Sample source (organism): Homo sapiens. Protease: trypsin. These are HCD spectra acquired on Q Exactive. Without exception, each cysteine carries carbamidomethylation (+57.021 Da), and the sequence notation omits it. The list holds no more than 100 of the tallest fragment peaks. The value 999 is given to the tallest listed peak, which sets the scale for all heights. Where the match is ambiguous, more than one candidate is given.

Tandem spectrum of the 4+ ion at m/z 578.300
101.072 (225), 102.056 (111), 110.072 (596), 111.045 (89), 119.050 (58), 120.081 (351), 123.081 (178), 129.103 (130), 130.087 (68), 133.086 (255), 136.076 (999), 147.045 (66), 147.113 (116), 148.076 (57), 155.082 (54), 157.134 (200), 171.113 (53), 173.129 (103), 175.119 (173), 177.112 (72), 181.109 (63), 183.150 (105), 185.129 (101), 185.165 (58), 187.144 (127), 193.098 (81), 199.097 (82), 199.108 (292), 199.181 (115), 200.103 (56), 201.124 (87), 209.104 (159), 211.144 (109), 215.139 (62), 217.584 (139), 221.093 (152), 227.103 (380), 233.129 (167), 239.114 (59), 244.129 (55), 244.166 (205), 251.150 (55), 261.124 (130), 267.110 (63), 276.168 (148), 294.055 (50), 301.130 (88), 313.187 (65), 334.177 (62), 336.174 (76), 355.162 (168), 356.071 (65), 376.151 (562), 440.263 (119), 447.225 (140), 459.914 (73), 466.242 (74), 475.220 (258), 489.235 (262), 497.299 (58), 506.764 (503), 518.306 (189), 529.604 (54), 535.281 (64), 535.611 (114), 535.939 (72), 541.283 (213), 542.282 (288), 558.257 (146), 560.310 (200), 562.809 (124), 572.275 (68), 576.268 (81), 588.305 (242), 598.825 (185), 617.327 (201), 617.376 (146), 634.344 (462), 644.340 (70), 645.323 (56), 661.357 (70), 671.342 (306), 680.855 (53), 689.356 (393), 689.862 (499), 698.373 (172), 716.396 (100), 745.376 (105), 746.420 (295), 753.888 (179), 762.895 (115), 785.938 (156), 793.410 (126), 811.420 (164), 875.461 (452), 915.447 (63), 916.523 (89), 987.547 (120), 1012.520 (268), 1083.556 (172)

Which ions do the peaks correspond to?
* 101.072 = immonium Q
* 102.056 = immonium E
* 110.072 = immonium H
* 136.076 = immonium Y
* 157.134 = AL-CO internal
* 171.113 = TP-CO internal
* 173.129 = VT-CO internal
* 175.119 = y1
* 181.109 = AH-CO internal
* 183.150 = a2
* 185.129 = AL internal
* 199.108 = TP internal
* 200.103 = QA internal
* 201.124 = VT internal
* 209.104 = AH internal
* 211.144 = b2
* 227.103 = PE internal
* 233.129 = PY-CO internal
* 239.114 = HE-CO internal
* 261.124 = PY internal
* 267.110 = HE internal
* 276.168 = y2
* 313.187 = QAL internal
* 355.162 = PEQ internal
* 376.151 = PYD internal
* 475.220 = PYDV internal
* 489.235 = b4
* 506.764 = y7++
* 518.306 = y3
* 541.283 = y13+++
* 542.282 = y8++
* 576.268 = PYDVT internal
* 588.305 = b5
* 598.825 = y9++
* 617.376 = y4
* 634.344 = y10++
* 661.357 = a6
* 671.342 = b6-H2O
* 689.356 = b6
* 689.862 = y11-NH3++
* 698.373 = y11++
* 746.420 = y5
* 753.888 = y12-H2O++
* 762.895 = y12++
* 811.420 = y13++
* 875.461 = y6
* 915.447 = b8
* 1012.520 = y7
* 1083.556 = y8

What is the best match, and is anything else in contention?
LPYDVTPEQALAHEEVK(gg)TR [near certain]
Likely co-fragmented peptide: YGLIYHASLVGQTSPK (3+), giving y1 147.113, b2 221.093, y2 244.166, b3 334.177, y5 560.310, y6 617.327, y7 716.396, y10 987.547